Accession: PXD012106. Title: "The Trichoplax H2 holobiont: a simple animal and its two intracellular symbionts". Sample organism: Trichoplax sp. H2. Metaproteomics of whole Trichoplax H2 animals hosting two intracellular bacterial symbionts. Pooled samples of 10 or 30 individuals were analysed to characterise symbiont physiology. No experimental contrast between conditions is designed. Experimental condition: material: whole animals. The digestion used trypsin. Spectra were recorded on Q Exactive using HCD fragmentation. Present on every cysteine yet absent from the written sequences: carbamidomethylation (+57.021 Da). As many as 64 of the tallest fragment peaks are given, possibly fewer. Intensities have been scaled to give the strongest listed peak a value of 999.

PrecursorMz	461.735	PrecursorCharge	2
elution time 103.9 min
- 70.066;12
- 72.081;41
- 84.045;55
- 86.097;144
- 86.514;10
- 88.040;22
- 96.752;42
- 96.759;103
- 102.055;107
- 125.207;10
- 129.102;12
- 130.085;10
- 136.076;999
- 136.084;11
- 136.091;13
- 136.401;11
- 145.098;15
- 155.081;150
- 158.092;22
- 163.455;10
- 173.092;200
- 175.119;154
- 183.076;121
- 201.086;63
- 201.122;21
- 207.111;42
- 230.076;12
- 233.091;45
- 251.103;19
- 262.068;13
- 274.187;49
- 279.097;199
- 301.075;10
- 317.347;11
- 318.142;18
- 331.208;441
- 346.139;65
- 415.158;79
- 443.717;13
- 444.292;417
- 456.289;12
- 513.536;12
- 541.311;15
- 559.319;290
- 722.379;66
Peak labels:
175.12	y1 +R
274.19	y2 +V
331.21	y3 +G
444.29	y4 +L
559.32	y5 +D
722.38	y6 +Y
201.09	b2 +EA
158.09	y1-17
541.31	y5-18
183.08	b2-18
346.14	b3-18
102.06	a1
173.09	a2
251.10	int(YD-28)
279.10	int(YD)
72.08	Imm-V
84.05	Imm-E-18
86.10	Imm-L/I
88.04	Imm-D
136.08	Imm-Y
Suggested sequence: EAYDLGVR 99%
Mods: none; Bond coverage: 6 of 7; Measured neutral mass: 921.455 Da